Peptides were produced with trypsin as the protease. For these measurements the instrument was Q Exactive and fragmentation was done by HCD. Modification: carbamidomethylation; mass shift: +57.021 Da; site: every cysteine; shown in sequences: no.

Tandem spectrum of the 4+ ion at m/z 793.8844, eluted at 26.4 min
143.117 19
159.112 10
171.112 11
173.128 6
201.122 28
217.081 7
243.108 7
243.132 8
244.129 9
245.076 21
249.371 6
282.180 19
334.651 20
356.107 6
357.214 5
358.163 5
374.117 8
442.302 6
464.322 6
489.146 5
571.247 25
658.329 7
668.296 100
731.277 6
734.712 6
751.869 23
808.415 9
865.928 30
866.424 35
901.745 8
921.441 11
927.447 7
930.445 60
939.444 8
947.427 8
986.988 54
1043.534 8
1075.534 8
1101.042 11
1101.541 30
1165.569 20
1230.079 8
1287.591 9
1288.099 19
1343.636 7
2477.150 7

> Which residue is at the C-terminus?
That is serine (S).

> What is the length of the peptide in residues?
Number of residues: 30.

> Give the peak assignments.
243.11: y2 +HS; 571.25: y6; 668.30: y7 +P; 334.65: y7++; 947.43: y10 +AAH; 1075.53: y11 +K; 751.87: y15++; 808.42: y16++ +L; 865.93: y17++ +D; 930.45: y18++ +E; 986.99: y19++ +L; 658.33: y19+++; 1043.53: y20++ +L; 1101.04: y21++ +D; 1165.57: y22++ +E; 1230.08: y23++ +E; 1287.59: y24++ +D; 901.75: y25+++ +E; 939.44: y26+++ +L; 201.12: b2 +LS; 357.21: b4 +VG; 921.44: y18-H2O++; 282.18: b3-H2O; 173.13: a2; 143.12: GL-CO internal; 171.11: GL internal; 217.08: ED-CO internal; 243.13: LE internal; 244.13: SVG internal; 245.08: ED internal; 356.11: EDE-H2O internal; 358.16: LED internal; 374.12: EDE internal; 489.15: DEED internal; 866.42: y17++ M+1; 1288.10: y24++ M+1

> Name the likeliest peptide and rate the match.
LSVGLEDEEDLLEDLDQALKAAHPPSGSHS [0.99]

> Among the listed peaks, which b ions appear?
b2 and b4.

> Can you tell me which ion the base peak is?
m/z 668.296 is identified as y7, representing the last 7 residues (PPSGSHS), charge 1+.